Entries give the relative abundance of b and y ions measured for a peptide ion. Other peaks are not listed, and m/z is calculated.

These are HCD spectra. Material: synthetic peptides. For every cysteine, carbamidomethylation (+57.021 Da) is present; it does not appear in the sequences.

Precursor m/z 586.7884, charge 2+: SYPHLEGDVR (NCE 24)
-----
1. 251.103|3 [b2]
2. 274.187|36 [y2]
3. 413.214|5 [y7^2]
4. 446.236|2 [y4]
5. 461.741|100 [y8^2]
6. 485.214|3 [b4]
7. 543.272|2 [y9^2]
8. 575.278|7 [y5]
9. 598.298|3 [b5]
10. 688.362|9 [y6]
11. 727.341|1 [b6]
12. 825.421|5 [y7]
13. 899.389|17 [b8]
14. 922.474|12 [y8]
-----

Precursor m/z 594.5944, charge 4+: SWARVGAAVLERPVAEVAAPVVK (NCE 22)
-----
1. 147.113|6 [y1]
2. 173.128|3 [y3^2]
3. 274.119|23 [b2]
4. 292.692|3 [y6^2]
5. 342.226|20 [y7^2]
6. 364.696|6 [b7^2]
7. 400.214|26 [b8^2]
8. 442.302|20 [y4]
9. 449.748|34 [b9^2]
10. 493.296|9 [y14^3]
11. 501.257|3 [b4]
12. 506.290|17 [b10^2]
13. 513.340|26 [y5]
14. 521.963|9 [b15^3]
15. 526.319|9 [y15^3]
16. 564.978|17 [b16^3]
17. 584.377|80 [y6]
18. 598.000|17 [b17^3]
19. 618.377|6 [y12^2]
20. 621.679|6 [b18^3]
21. 645.358|23 [b19^3]
22. 648.862|6 [b12^2]
23. 682.898|49 [y13^2]
24. 701.420|77 [y21^3]
25. 710.732|3 [b21^3]
26. 728.384|9 [b7]
27. 739.440|100 [y14^2]
28. 746.923|6 [b14^2]
29. 763.446|6 [y22^3]
30. 782.441|23 [b15^2]
31. 788.975|23 [y15^2]
32. 799.421|40 [b8]
33. 824.493|6 [y16^2]
34. 846.963|94 [b16^2]
35. 896.497|20 [b17^2]
36. 898.489|20 [b9]
37. 932.015|6 [b18^2]
38. 967.534|6 [b19^2]
-----

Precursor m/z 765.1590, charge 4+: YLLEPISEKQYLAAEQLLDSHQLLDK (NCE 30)
-----
1. 147.113|9 [y1]
2. 262.140|15 [y2]
3. 277.155|74 [b2]
4. 375.224|8 [y3]
5. 390.239|14 [b3]
6. 420.732|5 [y7^2]
7. 478.246|3 [y8^2]
8. 488.308|7 [y4]
9. 519.281|9 [b4]
10. 534.788|6 [y9^2]
11. 591.330|5 [y10^2]
12. 655.359|3 [y11^2]
13. 719.880|3 [y12^2]
14. 753.425|7 [y6]
15. 755.399|7 [y13^2]
16. 777.073|6 [y20^3]
17. 790.918|9 [y14^2]
18. 814.767|2 [y21^3]
19. 840.457|13 [y7]
20. 847.118|53 [y22^3]
21. 847.460|100 [y15^2]
22. 857.443|2 [b22^3]
23. 890.132|7 [y23^3]
24. 927.827|17 [y24^3]
25. 928.991|3 [y16^2]
26. 955.484|24 [y8]
27. 965.522|5 [y25^3]
28. 993.021|5 [y17^2]
29. 1057.068|3 [y18^2]
30. 1068.568|23 [y9]
31. 1121.589|1 [y19^2]
32. 1165.105|6 [y20^2]
33. 1181.652|11 [y10]
34. 1201.646|2 [b10]
35. 1270.174|8 [y22^2]
36. 1309.711|5 [y11]
37. 1438.754|3 [y12]
38. 1509.791|1 [y13]
39. 1580.828|1 [y14]
-----

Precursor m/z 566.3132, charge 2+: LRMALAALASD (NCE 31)
-----
1. 134.045|11 [y1]
2. 221.077|74 [y2]
3. 270.192|1 [b2]
4. 292.114|14 [y3]
5. 328.699|5 [b6^2]
6. 364.218|29 [b7^2]
7. 405.198|2 [y4]
8. 420.760|18 [b8^2]
9. 456.278|4 [b9^2]
10. 472.270|3 [b4]
11. 476.235|6 [y5]
12. 499.794|2 [b10^2]
13. 585.354|6 [b5]
14. 656.391|20 [b6]
15. 727.428|100 [b7]
16. 840.512|65 [b8]
17. 911.549|54 [b9]
-----

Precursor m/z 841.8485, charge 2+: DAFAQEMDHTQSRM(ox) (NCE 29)
-----
1. 166.053|17 [y1]
2. 187.071|17 [b2]
3. 322.154|8 [y2]
4. 334.140|100 [b3]
5. 405.177|54 [b4]
6. 409.186|29 [y3]
7. 511.213|3 [y8^2]
8. 533.235|18 [b5]
9. 537.245|28 [y4]
10. 575.734|10 [y9^2]
11. 638.293|42 [y5]
12. 639.764|30 [y10^2]
13. 662.278|31 [b6]
14. 675.282|76 [y11^2]
15. 748.816|72 [y12^2]
16. 759.326|36 [b13^2]
17. 775.352|66 [y6]
18. 784.335|41 [y13^2]
19. 793.319|7 [b7]
20. 890.378|49 [y7]
21. 908.345|9 [b8]
22. 1021.419|47 [y8]
23. 1045.404|18 [b9]
24. 1146.452|10 [b10]
25. 1150.462|42 [y9]
26. 1274.511|6 [b11]
27. 1278.520|22 [y10]
28. 1349.557|12 [y11]
29. 1361.543|3 [b12]
-----

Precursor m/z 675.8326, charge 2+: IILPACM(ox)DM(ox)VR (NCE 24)
-----
1. 227.175|49 [b2]
2. 340.259|13 [b3]
3. 506.206|100 [y8^2]
4. 562.748|55 [y9^2]
5. 683.285|1 [y5]
6. 843.316|3 [y6]
7. 914.353|4 [y7]
8. 1011.406|57 [y8]
9. 1124.490|10 [y9]
-----

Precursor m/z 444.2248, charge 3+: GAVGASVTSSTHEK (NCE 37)
-----
1. 129.066|38 [b2]
2. 147.113|5 [y1]
3. 228.134|13 [b3]
4. 276.155|10 [y2]
5. 285.156|2 [b4]
6. 301.151|1 [y5^2]
7. 344.667|2 [y6^2]
8. 395.190|8 [y7^2]
9. 413.214|33 [y3]
10. 444.725|2 [y8^2]
11. 552.270|1 [y11^2]
12. 601.294|24 [y5]
13. 688.326|52 [y6]
14. 789.374|100 [y7]
15. 888.442|13 [y8]
16. 975.474|13 [y9]
17. 1046.511|1 [y10]
18. 1103.533|3 [y11]
-----

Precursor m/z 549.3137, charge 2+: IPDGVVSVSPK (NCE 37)
-----
1. 147.113|15 [y1]
2. 211.144|9 [b2]
3. 244.166|86 [y2]
4. 326.171|4 [b3]
5. 331.198|60 [y3]
6. 383.193|3 [b4]
7. 430.266|9 [y4]
8. 482.261|4 [b5]
9. 492.772|77 [y10^2]
10. 517.298|48 [y5]
11. 581.329|1 [b6]
12. 616.366|81 [y6]
13. 715.435|10 [y7]
14. 772.456|72 [y8]
15. 887.483|100 [y9]
16. 984.536|34 [y10]
-----